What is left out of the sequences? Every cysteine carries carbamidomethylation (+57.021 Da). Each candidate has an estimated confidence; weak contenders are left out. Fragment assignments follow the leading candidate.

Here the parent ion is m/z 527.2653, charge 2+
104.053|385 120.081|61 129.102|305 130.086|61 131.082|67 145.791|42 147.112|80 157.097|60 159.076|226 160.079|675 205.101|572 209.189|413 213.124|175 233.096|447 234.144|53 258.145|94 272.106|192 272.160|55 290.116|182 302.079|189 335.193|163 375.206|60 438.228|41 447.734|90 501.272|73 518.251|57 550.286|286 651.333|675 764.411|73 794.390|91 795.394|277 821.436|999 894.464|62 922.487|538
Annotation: 147.112 y1 +K | 234.144 y2 +S | 335.193 y3 +T | 550.286 y5 +SQ | 651.333 y6 +T | 764.411 y7 +L | 821.436 y8 +G | 922.487 y9 +T | 233.096 b2 +MT | 290.116 b3 +G | 129.102 y1-H2O | 130.086 y1-NH3 | 272.106 b3-H2O | 205.101 a2 | 518.251 precursor-H2O(2+) | 131.082 internal TG-CO | 159.076 internal TG | 272.160 internal TGL | 104.053 M immonium
Assignment: MTGLTSQTSK
Probability correct: 99%
Modified residues: none | Elemental formula: C42H76N12O17S | Precursor mass error: -1.1 ppm | Matched intensity: 69% | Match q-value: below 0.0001 | Source protein: Flagellar hook-basal body complex protein FliE (fliE, A0A0A7RLB5) | Position in protein: 20-29 | Protein's organism: Liquorilactobacillus hordei

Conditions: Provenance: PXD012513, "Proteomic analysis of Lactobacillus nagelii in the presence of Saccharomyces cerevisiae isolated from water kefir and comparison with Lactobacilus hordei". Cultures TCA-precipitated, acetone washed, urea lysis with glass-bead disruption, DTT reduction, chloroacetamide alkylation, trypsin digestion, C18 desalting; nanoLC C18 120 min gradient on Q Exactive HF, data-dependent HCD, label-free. Recorded for this sample: organism: Liquorilactobacillus hordei; strain: TMW 1.1822; material: whole culture cells; treatment: none (single culture); time: 10 hour; medium: water kefir medium. The proteins had been digested by trypsin. Spectra from Q Exactive HF, fragmentation method HCD.